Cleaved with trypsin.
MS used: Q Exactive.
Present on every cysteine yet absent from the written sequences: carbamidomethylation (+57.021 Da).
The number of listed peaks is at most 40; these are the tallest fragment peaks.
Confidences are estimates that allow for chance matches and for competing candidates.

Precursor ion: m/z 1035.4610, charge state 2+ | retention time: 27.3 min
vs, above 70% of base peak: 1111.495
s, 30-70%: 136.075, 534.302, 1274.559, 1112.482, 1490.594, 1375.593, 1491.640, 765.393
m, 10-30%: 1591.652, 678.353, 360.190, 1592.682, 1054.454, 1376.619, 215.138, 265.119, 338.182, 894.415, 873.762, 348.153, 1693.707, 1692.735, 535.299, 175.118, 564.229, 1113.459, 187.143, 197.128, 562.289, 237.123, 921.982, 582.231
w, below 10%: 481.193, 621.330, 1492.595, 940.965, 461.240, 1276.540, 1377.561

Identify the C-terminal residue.
Arginine (R)

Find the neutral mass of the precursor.
Neutral mass = 2 × (m/z − 1.00728) = 2068.907 Da.

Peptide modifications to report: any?
Yes, report deamidation on Q11.

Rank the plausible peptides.
1. LTYTTDTYGCQ[+0.9840]SGSPVYR (99%)

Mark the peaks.
Imm-Y: 136.075
y1: 175.118
a2: 187.143
b2-H2O: 197.128
b2: 215.138
int TY-CO: 237.123
int TY: 265.119
y2: 338.182
b3-H2O: 360.190
b4-H2O: 461.240
int YTTD: 481.193
y4: 534.302
b5-H2O: 562.289
y5: 621.330
y6: 678.353
y7: 765.393
y8: 894.415
y9: 1054.454
y10: 1111.495
y11: 1274.559
y12: 1375.593
y13: 1490.594
y14: 1591.652
y15: 1692.735